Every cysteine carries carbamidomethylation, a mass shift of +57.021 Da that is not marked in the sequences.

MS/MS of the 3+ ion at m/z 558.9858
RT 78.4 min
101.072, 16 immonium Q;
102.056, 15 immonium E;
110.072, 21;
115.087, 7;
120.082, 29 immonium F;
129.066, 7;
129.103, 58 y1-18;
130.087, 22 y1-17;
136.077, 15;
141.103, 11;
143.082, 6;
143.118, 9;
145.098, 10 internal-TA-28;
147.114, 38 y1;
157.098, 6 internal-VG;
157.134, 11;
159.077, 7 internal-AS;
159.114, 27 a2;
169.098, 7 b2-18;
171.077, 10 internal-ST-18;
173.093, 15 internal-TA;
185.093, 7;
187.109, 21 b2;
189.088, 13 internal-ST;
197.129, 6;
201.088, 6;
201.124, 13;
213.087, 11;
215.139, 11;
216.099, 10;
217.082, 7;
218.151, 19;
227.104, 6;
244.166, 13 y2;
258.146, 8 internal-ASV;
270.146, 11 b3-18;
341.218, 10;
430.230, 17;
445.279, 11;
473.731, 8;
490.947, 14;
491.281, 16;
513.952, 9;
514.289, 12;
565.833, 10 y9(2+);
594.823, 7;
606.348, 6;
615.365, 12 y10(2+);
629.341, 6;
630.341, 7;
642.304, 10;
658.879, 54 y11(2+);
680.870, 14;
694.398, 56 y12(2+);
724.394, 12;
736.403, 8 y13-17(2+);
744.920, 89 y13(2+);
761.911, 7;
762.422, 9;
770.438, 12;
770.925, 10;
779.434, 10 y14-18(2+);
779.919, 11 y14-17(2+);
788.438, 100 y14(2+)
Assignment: VSTASVGRFQERLPK (prob. 0.99)
Elemental formula: C73H123N23O22; Error: +8.5 ppm; Explained intensity: 64%; Bonds covered: 8 of 14; Protein: Ribosome biogenesis regulatory protein homolog (RRS1, Q15050); Neutral mass: 1673.936 Da

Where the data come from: The sample comes from Homo sapiens. Conditions of this sample: method: Q Exactive, LC-MS/MS. The protease used was trypsin. The technique used to fragment the peptides was HCD.